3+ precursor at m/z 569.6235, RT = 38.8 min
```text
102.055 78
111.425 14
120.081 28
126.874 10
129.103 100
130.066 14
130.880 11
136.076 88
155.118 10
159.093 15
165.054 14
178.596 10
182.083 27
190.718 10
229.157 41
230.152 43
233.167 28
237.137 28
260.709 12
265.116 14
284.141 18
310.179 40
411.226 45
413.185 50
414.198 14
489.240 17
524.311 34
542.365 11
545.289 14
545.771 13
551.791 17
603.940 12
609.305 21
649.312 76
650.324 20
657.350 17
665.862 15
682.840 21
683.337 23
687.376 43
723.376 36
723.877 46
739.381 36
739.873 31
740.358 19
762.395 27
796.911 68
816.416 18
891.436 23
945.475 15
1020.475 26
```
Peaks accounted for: 102.055 is E immonium; 136.076 is Y immonium; 159.093 is W immonium; 182.083 is y1; 237.137 is b2; 310.179 is y2; 411.226 is y3; 413.185 is internal PWE; 524.311 is y4; 649.312 is b5; 687.376 is y5; 762.395 is b6; 816.416 is y6; 891.436 is b7; 945.475 is y7; 1020.475 is b8
Suggested sequence: VHPWEIEEYLTKY - 50% or VHPWELEEYLTKY - 50%
Neutral mass: 1705.849 Da

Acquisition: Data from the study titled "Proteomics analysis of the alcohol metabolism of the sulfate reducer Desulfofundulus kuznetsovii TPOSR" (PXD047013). Source species: Desulfofundulus sp. TPOSR. The sample: strain: TPOSR (DSM 110707); genome: GCF_011393055.1; material: cells; treatment: methanol (20 mM) as electron donor; time: mid-exponential phase. Proteolysis: trypsin. Mass spectrometer: Orbitrap Exploris 480. Fragmentation method: HCD.